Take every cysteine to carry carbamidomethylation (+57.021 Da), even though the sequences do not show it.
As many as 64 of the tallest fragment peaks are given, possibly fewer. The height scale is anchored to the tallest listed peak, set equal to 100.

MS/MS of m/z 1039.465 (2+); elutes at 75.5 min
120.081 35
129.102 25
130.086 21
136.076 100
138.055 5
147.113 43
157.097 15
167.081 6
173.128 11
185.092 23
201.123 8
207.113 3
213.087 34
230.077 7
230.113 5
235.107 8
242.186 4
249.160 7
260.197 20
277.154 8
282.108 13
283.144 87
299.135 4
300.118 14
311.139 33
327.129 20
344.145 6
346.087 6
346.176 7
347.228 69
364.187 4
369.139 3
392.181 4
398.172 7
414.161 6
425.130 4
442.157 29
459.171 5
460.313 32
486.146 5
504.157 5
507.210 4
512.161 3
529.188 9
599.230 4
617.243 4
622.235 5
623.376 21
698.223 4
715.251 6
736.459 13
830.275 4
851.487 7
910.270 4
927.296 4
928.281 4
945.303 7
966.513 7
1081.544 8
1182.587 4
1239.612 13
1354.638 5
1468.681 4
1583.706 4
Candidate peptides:
- YFSPDNDGTDDDLYISLK - confident
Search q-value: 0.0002
Protein match: OmpA family protein (TDE_2028, Q73L37)
Location: 1108-1125
Organism: Treponema denticola
Neutral mass: 2076.915 Da
Order not shown by the fragments: Y1-F2
Peaks accounted for: 136.076 is Imm-Y | 283.144 is a2+ | 347.228 is y3+ | 147.113 is y1+ | 120.081 is Imm-F | 213.087 is PD internal | 311.139 is b2+ | 460.313 is y4+ | 442.157 is PDND internal | 129.102 is y1-H2O+ | 185.092 is SP internal | 623.376 is y5+ | 130.086 is y1-NH3+ | 260.197 is y2+ | 327.129 is PDN internal | 157.097 is SP-CO internal | 300.118 is SPD internal | 1239.612 is y11+ | 282.108 is SPD-H2O internal | 736.459 is y6+ | 173.128 is IS-CO internal | 235.107 is FS internal | 1081.544 is y9+ | 277.154 is LY internal | 201.123 is IS internal | 851.487 is y7+ | 249.160 is LY-CO internal | 398.172 is b3+ | 966.513 is y8+ | 230.077 is DN internal | 346.176 is YIS-H2O internal | 346.087 is DDD internal | 344.145 is DDL internal | 414.161 is SPDN internal | 167.081 is SP-H2O internal | 459.171 is DDDL internal | 1354.638 is y12+ | 1182.587 is y10+ | 507.210 is DDLY internal | 364.187 is YIS internal | 392.181 is DLY internal | 1468.681 is y13+ | 1583.706 is y14+ | 242.186 is y2-H2O+ | 207.113 is FS-CO internal

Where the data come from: The sample was sourced from Treponema denticola ATCC 35405. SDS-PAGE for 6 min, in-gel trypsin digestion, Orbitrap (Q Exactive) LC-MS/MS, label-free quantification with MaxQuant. Experimental condition: strain: ATCC 35405. enzyme=trypsin. Spectrometer: Q Exactive.